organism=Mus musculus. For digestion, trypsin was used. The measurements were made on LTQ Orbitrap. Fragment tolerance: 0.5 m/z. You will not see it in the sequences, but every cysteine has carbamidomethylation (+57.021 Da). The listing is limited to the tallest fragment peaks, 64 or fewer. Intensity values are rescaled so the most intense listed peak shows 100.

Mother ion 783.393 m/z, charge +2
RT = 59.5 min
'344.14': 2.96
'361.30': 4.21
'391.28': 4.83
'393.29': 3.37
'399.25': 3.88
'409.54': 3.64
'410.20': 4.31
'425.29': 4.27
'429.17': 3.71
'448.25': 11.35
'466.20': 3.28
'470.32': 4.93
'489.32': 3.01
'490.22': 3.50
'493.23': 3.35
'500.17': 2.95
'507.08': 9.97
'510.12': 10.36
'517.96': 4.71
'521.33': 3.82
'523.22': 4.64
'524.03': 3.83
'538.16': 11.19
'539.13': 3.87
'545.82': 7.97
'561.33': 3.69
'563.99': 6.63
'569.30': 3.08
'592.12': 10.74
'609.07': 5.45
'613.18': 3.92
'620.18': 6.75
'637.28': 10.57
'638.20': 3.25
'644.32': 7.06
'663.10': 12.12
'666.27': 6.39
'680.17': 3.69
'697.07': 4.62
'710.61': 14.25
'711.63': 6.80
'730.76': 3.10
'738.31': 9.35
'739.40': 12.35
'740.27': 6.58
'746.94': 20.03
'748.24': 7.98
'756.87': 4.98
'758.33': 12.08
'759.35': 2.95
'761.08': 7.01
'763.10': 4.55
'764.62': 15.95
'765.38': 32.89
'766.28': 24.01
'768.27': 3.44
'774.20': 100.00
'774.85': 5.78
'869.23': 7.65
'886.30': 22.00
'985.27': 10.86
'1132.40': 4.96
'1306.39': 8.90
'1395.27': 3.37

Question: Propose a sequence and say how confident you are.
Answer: QMSSFVQNGSTFVK(+6.02)
Match confidence: confident, 99%

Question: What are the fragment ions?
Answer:
y3 399.25
y4 500.17
y6 644.32
y7 758.33
y8 886.30
y9 985.27
y9++ 493.23
y10 1132.40
y12 1306.39
b6 680.17
y5-H2O 569.30
y8-NH3 869.23
b5-NH3 563.99
b6-NH3 663.10
parent-H2O++ 774.20
y7 isotope 759.35

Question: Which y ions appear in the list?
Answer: y3, y4, y6, y7, y8, y9, y10 and y12.

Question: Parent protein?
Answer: Glycogen debranching enzyme (Agl, F8VPN4), residues 1025 to 1038.

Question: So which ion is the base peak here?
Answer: It is parent-H2O++ at m/z 774.20: the whole peptide after loss of water.

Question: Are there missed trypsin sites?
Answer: No missed cleavages.